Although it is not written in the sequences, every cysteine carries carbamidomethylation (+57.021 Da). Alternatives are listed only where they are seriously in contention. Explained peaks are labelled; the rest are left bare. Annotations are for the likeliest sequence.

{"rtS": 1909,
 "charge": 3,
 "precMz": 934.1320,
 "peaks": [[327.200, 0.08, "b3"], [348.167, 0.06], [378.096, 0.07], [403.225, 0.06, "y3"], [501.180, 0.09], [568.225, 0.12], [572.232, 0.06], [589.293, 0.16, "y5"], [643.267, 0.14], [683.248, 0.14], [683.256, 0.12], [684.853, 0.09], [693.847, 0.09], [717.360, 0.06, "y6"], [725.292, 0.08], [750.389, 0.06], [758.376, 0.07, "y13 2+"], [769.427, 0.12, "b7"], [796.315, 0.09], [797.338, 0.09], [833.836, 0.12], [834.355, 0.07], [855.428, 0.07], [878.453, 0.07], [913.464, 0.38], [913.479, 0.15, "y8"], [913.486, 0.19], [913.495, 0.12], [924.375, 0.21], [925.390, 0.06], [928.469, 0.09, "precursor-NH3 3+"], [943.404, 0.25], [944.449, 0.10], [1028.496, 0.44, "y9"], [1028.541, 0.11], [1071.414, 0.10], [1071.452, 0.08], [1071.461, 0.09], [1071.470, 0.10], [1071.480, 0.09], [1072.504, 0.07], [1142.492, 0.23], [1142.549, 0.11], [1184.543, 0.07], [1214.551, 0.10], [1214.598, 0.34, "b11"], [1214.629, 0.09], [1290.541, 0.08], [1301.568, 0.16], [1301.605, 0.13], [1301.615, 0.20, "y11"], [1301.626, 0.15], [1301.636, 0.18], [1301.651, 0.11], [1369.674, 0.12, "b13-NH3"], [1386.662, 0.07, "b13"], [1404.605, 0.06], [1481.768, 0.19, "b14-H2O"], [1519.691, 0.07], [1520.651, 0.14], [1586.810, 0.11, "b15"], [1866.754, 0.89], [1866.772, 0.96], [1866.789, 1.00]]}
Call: NLVTNQVTENTATISWDPVQADIDR
Confidence: near certain
Modifications: none
Elemental formula: C119H190N34O44
Monoisotopic mass: 2799.3675 Da
Mass error: +2.4 ppm
Matched intensity: 22%
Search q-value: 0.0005
Protein's organism: Mus musculus
Observed mass: 2799.374 Da

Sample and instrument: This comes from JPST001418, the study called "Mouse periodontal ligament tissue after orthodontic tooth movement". In terms of species, the sample is from Mus musculus. Recorded for this sample: strain: C57BL/6J; material: periodontal ligament, distal side (tension); treatment: none (contralateral control molar); time: 14 days. Enzyme used for proteolysis: trypsin. The instrument was TripleTOF 5600.